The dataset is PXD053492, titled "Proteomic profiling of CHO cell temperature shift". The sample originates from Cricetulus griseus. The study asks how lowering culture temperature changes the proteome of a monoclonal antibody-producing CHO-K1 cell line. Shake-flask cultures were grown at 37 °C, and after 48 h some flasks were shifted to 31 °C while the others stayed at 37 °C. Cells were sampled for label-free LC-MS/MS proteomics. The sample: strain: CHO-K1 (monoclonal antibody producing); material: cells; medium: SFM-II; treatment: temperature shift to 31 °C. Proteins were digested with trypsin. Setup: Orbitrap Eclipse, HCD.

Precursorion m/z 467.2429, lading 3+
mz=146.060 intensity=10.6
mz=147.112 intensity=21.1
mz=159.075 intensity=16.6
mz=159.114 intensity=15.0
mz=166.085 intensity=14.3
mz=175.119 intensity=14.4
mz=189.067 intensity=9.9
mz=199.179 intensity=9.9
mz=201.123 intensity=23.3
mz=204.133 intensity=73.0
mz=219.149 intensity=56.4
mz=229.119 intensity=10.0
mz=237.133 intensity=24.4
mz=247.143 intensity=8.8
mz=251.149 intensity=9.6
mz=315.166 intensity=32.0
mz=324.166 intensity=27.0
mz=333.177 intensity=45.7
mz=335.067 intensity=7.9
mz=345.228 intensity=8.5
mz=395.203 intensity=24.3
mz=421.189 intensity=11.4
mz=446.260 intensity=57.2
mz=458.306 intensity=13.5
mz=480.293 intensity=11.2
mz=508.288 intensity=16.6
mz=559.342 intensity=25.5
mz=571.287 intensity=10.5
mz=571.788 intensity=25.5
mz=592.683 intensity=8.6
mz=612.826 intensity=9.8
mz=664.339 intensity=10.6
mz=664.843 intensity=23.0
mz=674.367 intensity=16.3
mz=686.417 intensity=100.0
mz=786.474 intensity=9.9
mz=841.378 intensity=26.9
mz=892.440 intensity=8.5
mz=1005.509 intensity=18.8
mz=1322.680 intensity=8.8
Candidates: {"ASVHLW[+31.9898]DLLEGK": "fairly confident, 90%"}
PTMs: dioxidation on W6 | Backbone bonds with an ion: 11 of 11 | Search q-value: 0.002
Fragment ions:
y1 147.112
b2 159.075
int. DL-CO 201.123
y2 204.133
int. DL 229.119
int. VH 237.133
int. HL 251.149
y3-H2O 315.166
int. SVH 324.166
y3 333.177
b4 395.203
b7^2 421.189
y4 446.260
a5 480.293
b5 508.288
y5 559.342
y9^2 571.788
y10-NH3^2 612.826
y11^2 664.843
y6 674.367
b7 841.378
y7 892.440
y8 1005.509